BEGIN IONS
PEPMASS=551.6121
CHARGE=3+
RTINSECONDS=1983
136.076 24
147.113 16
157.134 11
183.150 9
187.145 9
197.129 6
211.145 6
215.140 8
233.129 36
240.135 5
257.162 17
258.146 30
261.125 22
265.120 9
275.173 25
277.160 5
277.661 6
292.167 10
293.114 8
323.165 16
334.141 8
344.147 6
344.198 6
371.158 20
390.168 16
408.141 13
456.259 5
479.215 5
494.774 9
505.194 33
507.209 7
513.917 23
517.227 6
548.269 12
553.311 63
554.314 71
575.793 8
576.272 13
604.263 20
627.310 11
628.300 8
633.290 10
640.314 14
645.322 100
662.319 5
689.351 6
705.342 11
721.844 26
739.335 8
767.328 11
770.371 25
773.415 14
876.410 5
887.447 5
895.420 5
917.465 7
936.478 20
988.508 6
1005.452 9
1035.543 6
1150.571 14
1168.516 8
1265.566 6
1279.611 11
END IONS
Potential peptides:
* IPYEN(deam)VYKPGTDQK, 99%
Modified residues: deamidation on N5
Formula: C75H113N17O25
Calculated mass: 1651.8094 Da
Precursor error: +3.1 ppm
Order not shown by the fragments: G10-D12
Ion assignments: 645.322 [y6]; 233.129 [internal PY-CO]; 505.194 [internal PYEN(deam)]; 258.146 [y2-NH3]; 721.844 [y12++]; 770.371 [y13++]; 275.173 [y2]; 136.076 [Imm-Y]; 513.917 [y13+++]; 261.125 [internal PY]; 371.158 [internal PGTD]; 936.478 [y8]; 604.263 [internal PYEN(deam)V]; 257.162 [y2-H2O]; 323.165 [y6++]; 390.168 [internal PYE]; 147.113 [y1]; 773.415 [y7]; 640.314 [y11++]; 1150.571 [y10]; 408.141 [internal YEN(deam)]; 548.269 [y5]; 767.328 [internal PYEN(deam)VY]; 627.310 [y6-H2O]; 1279.611 [y11]; 292.167 [internal YK]; 265.120 [internal YE-CO]; 183.150 [a2]; 293.114 [internal YE]; 628.300 [y6-NH3]; 575.793 [y10++]; 507.209 [internal YEN(deam)V]; 1035.543 [y9]; 211.145 [b2]; 344.147 [internal EN(deam)V]

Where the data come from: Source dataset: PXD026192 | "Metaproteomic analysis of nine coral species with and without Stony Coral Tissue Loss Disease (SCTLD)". The sample: organism: Pseudodiploria clivosa; material: coral nubbin (tissue with skeleton). Digestion of the proteins employed trypsin. Instrument of acquisition: Orbitrap Fusion Lumos.